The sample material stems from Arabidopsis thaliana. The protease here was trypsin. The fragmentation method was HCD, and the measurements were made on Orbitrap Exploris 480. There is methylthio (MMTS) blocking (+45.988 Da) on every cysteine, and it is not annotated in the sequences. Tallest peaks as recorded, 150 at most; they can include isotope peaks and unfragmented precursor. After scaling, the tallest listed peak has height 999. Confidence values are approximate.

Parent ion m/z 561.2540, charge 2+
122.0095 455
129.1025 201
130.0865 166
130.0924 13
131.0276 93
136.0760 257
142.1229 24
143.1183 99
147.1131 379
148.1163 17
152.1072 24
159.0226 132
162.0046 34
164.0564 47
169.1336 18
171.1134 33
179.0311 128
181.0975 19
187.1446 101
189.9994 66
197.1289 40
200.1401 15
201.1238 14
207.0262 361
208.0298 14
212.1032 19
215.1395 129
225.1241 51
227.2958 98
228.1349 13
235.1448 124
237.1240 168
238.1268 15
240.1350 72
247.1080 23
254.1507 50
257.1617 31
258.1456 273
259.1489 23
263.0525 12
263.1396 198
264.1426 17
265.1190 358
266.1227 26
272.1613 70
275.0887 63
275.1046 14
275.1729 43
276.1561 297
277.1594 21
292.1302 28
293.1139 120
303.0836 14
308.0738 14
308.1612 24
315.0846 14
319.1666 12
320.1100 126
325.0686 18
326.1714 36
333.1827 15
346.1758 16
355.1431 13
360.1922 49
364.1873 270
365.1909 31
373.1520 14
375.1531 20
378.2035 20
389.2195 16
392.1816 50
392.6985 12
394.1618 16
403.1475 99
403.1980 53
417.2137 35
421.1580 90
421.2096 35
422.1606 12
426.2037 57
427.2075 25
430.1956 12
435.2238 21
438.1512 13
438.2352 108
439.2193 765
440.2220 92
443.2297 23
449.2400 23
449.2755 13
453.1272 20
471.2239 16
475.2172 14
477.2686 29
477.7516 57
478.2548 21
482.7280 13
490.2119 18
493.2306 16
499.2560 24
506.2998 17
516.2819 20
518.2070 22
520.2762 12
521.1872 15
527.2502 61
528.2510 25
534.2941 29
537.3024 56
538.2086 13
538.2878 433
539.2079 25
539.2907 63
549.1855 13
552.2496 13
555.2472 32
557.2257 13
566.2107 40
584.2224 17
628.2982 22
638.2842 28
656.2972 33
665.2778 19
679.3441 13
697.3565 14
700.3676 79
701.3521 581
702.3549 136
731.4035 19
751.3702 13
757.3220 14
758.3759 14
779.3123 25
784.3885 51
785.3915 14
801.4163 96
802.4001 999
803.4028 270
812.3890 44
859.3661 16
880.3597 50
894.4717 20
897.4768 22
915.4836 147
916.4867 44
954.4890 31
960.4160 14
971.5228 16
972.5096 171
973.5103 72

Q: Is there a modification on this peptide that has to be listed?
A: Yes, namely deamidation on Q8.

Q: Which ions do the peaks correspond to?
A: 147.1131 (y1) | 276.1561 (y2) | 439.2193 (y3) | 538.2878 (y4) | 701.3521 (y5) | 802.4001 (y6) | 915.4836 (y7) | 972.5096 (y8) | 207.0262 (b2) | 320.1100 (b3) | 421.1580 (b4) | 584.2224 (b5) | 129.1025 (y1-H2O) | 130.0865 (y1-NH3) | 258.1456 (y2-H2O) | 421.2096 (y3-H2O) | 520.2762 (y4-H2O) | 784.3885 (y6-H2O) | 392.6985 (y6-H2O++) | 897.4768 (y7-H2O) | 449.2400 (y7-H2O++) | 954.4890 (y8-H2O) | 477.7516 (y8-H2O++) | 403.1475 (b4-H2O) | 566.2107 (b5-H2O) | 665.2778 (b6-H2O) | 122.0095 (a1) | 179.0311 (a2) | 552.2496 (precursor-H2O++) | 143.1183 (int. GL-CO) | 171.1134 (int. GL) | 187.1446 (int. LT-CO) | 197.1289 (int. LT-H2O) | 215.1395 (int. LT) | 235.1448 (int. YV-CO) | 237.1240 (int. TY-CO) | 247.1080 (int. TY-H2O) | 254.1507 (int. GLT-H2O) | 263.1396 (int. YV) | 265.1190 (int. TY) | 272.1613 (int. GLT) | 293.1139 (int. YQ[Deamidated]) | 346.1758 (int. TYV-H2O) | 360.1922 (int. LTY-H2O) | 364.1873 (int. TYV) | 378.2035 (int. LTY) | 392.1816 (int. VYQ[Deamidated]) | 426.2037 (int. YVY) | 435.2238 (int. GLTY) | 477.2686 (int. LTYV) | 527.2502 (int. TYVY) | 555.2472 (int. YVYQ[Deamidated]) | 136.0760 (immonium Y) | 148.1163 (y1 isotope) | 208.0298 (b2 isotope) | 238.1268 (int. TY-CO isotope) | 259.1489 (y2-H2O isotope) | 264.1426 (int. YV isotope) | 266.1227 (int. TY isotope) | 277.1594 (y2 isotope) | 365.1909 (int. TYV isotope) | 422.1606 (b4 isotope) | 427.2075 (int. YVY isotope) | 440.2220 (y3 isotope) | 478.2548 (y8-H2O++ isotope) | 528.2510 (int. TYVY isotope) | 539.2907 (y4 isotope) | 702.3549 (y5 isotope) | 785.3915 (y6-H2O isotope) | 803.4028 (y6 isotope) | 916.4867 (y7 isotope) | 973.5103 (y8 isotope)

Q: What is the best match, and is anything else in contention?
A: CGLTYVYQ[Deamidated]K 95%

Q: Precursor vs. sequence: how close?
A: A theoretical m/z of 561.2539 puts the error at +0.1 ppm.

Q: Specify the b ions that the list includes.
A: b2, b3, b4 and b5.

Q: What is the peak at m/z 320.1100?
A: m/z 320.1100 is b3: the first 3 residues (CGL), charge 1+.